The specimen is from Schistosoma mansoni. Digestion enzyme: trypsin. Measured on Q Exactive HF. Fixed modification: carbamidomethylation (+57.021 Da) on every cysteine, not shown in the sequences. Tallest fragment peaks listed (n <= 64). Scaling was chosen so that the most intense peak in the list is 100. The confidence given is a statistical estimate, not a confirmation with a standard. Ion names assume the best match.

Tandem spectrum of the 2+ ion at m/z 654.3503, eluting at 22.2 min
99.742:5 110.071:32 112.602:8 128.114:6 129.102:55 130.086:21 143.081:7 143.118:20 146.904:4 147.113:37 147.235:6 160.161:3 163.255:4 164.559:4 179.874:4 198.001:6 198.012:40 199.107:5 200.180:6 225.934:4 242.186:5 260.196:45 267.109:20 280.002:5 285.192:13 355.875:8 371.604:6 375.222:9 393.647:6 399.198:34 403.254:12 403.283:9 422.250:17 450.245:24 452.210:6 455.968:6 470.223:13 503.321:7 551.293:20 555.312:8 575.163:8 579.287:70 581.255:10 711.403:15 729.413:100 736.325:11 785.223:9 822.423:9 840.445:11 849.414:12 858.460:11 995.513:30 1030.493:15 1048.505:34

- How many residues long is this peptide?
  Residue count: 12.

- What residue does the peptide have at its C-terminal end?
  K, lysine.

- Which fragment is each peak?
  y_1 +K 147.113
y_2 +I 260.196
y_3 +D 375.222
y_4 +K 503.321
y_6 +PE 729.413
y_7 +E 858.460
y_8 +H 995.513
b_2 +AA 143.081
b_5 +GIH 450.245
b_6 +E 579.287
b_10 1048.505
y_1-H2O 129.102
y_1-NH3 130.086
y_2-H2O 242.186
y_6-H2O 711.403
y_7-H2O 840.445
b_10-H2O 1030.493
a_5 422.250
a_6 551.293
int(HE) 267.109
int(PEKD) 470.223
imm H 110.071

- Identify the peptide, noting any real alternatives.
  AAGIHEPEKDIK
Chance of being right: 99%

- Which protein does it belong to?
  Metallo-beta-lactamase domain-containing protein 1 (A0A5K4F0M2), residues 58 to 69.

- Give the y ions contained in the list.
  y1, y2, y3, y4, y6, y7 and y8.

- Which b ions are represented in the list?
  b2, b5, b6 and b10.